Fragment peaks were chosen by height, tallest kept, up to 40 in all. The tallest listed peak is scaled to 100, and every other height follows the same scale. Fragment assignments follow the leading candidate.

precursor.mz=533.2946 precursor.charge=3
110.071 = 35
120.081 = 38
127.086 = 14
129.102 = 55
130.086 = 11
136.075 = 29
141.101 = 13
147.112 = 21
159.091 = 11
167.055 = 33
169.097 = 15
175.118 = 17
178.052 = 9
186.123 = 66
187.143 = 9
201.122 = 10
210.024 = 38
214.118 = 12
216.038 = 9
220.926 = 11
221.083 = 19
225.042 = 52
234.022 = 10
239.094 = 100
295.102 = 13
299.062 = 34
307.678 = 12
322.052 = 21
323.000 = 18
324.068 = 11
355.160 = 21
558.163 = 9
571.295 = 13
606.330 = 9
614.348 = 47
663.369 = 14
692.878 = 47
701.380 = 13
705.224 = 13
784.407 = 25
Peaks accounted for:
| m/z | ion |
|---|---|
| 129.102 | y_1-H2O |
| 130.086 | y_1-NH3 |
| 147.112 | y_1 |
| 159.091 | imm. W |
| 186.123 | a_2 |
| 214.118 | b_2 |
| 307.678 | y_5 2+ |
| 355.160 | int. PEQ |
| 571.295 | int. LRWD |
| 614.348 | y_5 |
| 692.878 | y_11 2+ |
| 701.380 | y_6 |
| 784.407 | b_6 |
Sequence: NVLRWDLSPEQIK
Match confidence: 90%
Error: -0.3 ppm
Share of listed intensity explained: 37%
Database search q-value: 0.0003
Protein match: Neurolysin, mitochondrial (NLN, Q9BYT8)
Species: Homo sapiens

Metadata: The study's record names Homo sapiens and Mus musculus. The digest was prepared with trypsin. The instrument used was Q Exactive.